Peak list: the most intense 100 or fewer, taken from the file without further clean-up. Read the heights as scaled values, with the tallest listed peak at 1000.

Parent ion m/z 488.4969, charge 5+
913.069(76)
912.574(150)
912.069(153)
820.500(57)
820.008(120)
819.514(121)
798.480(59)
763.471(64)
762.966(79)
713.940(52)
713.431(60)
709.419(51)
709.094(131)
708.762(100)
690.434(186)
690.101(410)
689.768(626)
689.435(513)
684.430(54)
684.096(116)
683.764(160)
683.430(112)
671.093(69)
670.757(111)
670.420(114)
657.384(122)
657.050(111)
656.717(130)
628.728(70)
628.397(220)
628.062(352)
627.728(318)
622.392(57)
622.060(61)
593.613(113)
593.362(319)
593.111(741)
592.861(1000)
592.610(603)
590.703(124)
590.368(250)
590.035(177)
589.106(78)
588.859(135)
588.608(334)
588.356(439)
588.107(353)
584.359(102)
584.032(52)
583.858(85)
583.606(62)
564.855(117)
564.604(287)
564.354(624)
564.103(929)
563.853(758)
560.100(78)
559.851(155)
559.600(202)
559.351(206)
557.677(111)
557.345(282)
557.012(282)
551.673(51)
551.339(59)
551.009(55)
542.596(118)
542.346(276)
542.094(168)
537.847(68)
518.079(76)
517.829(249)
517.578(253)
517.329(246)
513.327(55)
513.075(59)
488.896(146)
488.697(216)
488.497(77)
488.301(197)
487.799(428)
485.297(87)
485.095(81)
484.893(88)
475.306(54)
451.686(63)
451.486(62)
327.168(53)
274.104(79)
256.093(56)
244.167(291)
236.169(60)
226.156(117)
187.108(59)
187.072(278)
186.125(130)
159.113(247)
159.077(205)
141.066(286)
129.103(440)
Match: ADSVGKLVTVRGIVTRVSEVKPK [0.99]
Modified residues: none
Monoisotopic mass: 2437.4380 Da
Bonds covered: 8 of 22
From protein: DNA replication licensing factor MCM7 (MCM7, P33993)
Protein positions: 154-176
Species: Homo sapiens
Order not fixed by the main ion series: A1-D2, G5-K6, T9-E19, V20-K21, P22-K23
Peak assignments: 244.167: y2, 236.169: y4++, 557.012: y15+++, 590.035: y16+++, 627.728: y17+++, 689.435: y19+++, 187.072: b2, 274.104: b3, 656.717: b19+++, 129.103: y1-H2O, 226.156: y2-H2O, 256.093: b3-H2O, 159.077: a2, 484.893: precursor-H2O^5, 485.095: precursor-NH3^5, 488.497: precursor^5, 485.297: precursor-NH3^5 iso1, 488.697: precursor^5 iso1, 488.896: precursor^5 iso2, 557.345: y15+++ iso1, 557.677: y15+++ iso2, 590.368: y16+++ iso1, 590.703: y16+++ iso2, 628.062: y17+++ iso1, 628.397: y17+++ iso2, 628.728: y17+++ iso3, 657.050: b19+++ iso1, 657.384: b19+++ iso2, 689.768: y19+++ iso1, 690.101: y19+++ iso2, 690.434: y19+++ iso3

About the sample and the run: Sampled organism(s): Homo sapiens. Proteins were proteolysed with trypsin. MS/MS fragmentation: HCD.